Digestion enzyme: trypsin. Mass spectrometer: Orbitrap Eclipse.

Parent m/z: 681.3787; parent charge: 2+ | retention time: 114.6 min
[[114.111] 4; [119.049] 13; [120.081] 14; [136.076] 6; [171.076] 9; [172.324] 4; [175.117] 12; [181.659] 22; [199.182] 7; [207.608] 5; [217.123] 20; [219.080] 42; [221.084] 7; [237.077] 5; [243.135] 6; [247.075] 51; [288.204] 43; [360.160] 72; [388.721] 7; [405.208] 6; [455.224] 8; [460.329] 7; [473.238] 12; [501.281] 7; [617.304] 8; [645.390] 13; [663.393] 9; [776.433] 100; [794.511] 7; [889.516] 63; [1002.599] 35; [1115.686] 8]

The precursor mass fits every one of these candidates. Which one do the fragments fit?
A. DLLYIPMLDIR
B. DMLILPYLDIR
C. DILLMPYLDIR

Chosen: B (DMLILPYLDIR).

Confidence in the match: very strong
Peak labels: immonium Y 136.076 | y1 175.117 | a2 219.080 | b2 247.075 | y2 288.204 | b3 360.160 | y6++ 388.721 | y6 776.433 | y7 889.516 | y8 1002.599 | y9 1115.686